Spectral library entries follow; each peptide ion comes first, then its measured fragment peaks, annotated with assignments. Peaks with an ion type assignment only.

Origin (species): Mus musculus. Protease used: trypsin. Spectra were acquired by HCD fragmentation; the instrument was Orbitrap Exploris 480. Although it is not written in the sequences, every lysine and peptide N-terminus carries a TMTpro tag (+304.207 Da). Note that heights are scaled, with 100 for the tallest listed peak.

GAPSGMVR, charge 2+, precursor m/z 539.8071
158.093	13	y1-NH3
175.120	100	y1
257.162	12	y2-NH3
274.189	7	y2
305.216	8	tag ion
362.238	7	b1
373.155	7	PSGM internal
433.275	25	b2
462.250	5	y4
472.224	9	PSGMV internal
629.311	8	y6-NH3
646.336	12	y6
674.382	26	b5
717.371	6	y7
805.424	13	b6
Chance of being right: 99%

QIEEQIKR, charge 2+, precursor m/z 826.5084
175.120	43	y1
305.215	31	tag ion
405.280	18	a1
424.788	19	y4²⁺
433.275	56	b1
546.359	30	b2
675.401	26	b3
720.508	21	y3
804.444	17	b4
817.994	100	p-NH3²⁺
848.566	25	y4
932.504	23	b5
960.587	14	y5-NH3
977.614	45	y5
1045.590	24	b6
1089.625	12	y6-NH3
1106.657	32	y6
1219.735	74	y7
Chance of being right: 99%

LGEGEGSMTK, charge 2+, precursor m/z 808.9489
244.094	10	GEG internal
305.216	79	tag ion
390.305	48	a1
418.300	100	b1
451.322	61	y1
475.323	23	b2
552.370	69	y2
576.372	17	a3
604.366	52	b3
661.389	20	b4
683.410	25	y3
762.437	19	a5
770.442	27	y4
790.430	45	b5
799.942	23	p-H2O²⁺
827.464	61	y5
847.452	23	b6
906.492	17	a7
934.484	44	b7
956.510	11	y6
1013.529	53	y7
1037.531	12	a8
1047.518	14	b8-H2O
1065.524	31	b8
1142.578	13	y8
1148.565	8	b9-H2O
1166.576	20	b9
1181.594	10	y9-H2O
1199.595	75	y9
Chance of being right: 99%

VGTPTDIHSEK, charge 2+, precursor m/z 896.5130
305.216	40	tag ion
314.136	8	PTD internal
376.289	34	a1
404.285	53	b1
451.322	38	y1
461.306	34	b2
534.360	25	a3
544.346	8	b3-H2O
562.355	83	b3
564.280	10	PTDIH internal
580.366	23	y2
649.387	11	y3-H2O
667.397	93	y3
760.456	10	b5
786.447	17	y4-H2O
804.457	96	y4
857.477	7	b6-H2O
875.483	100	b6
887.508	19	p-H2O²⁺
917.541	60	y5
988.569	42	b7
1014.557	6	y6-H2O
1032.571	13	y6
1097.630	10	a8
1125.630	28	b8
1194.648	7	b9-H2O
1212.666	22	b9
1230.671	69	y8
1341.699	14	b10
1388.740	32	y10
Chance of being right: 99%

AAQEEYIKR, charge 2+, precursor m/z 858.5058
175.120	100	y1
305.216	70	tag ion
348.258	32	a1
376.253	83	b1
447.290	48	b2
547.355	11	a3
575.350	22	b3
590.396	24	y2-NH3
676.398	15	a4
703.478	17	y3-NH3
704.393	42	b4
771.448	19	b8²⁺
833.437	60	b5
849.501	18	p-H2O²⁺
849.992	91	p-NH3²⁺
866.547	15	y4-NH3
883.574	93	y4
996.500	41	b6
1012.616	69	y5
1109.593	38	b7
1141.658	42	y6
1252.702	16	y7-NH3
1269.721	37	y7
1323.727	17	y8-NH3
1340.755	95	y8
Chance of being right: 99%